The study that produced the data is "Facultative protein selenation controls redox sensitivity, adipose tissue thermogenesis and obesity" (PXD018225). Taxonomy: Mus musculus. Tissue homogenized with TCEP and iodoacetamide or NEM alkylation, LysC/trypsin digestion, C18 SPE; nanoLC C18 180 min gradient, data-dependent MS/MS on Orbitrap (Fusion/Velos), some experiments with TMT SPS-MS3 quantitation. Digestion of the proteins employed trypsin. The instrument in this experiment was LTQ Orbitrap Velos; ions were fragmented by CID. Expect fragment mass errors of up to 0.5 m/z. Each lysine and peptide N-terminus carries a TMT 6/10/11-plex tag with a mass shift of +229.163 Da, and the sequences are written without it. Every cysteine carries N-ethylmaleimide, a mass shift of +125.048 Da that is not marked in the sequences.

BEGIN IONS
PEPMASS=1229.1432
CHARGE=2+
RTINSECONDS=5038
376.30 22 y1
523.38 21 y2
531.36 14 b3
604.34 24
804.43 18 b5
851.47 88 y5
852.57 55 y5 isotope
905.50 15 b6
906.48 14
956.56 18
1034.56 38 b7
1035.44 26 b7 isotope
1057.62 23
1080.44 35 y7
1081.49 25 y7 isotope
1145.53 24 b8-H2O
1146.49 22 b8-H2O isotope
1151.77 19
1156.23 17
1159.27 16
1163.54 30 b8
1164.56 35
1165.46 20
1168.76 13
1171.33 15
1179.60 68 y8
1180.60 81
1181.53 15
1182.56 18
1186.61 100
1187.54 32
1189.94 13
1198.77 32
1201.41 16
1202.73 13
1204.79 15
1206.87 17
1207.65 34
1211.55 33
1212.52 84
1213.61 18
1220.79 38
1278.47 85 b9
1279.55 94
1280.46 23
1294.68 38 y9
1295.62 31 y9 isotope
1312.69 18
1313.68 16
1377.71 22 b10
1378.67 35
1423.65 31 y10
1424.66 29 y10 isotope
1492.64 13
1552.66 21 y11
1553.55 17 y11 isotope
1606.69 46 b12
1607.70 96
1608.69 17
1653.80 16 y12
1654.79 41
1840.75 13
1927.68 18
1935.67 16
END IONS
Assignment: LSTSWTEEDVNDNTLFK
Probability: 90%
Other possibilities: none in contention
Modified residues: only the fixed ones
Calculated mass: 2456.2477 Da
Share of listed intensity explained: 42%
Bond coverage: 10 of 16
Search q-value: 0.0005
Observed mass: 2456.272 Da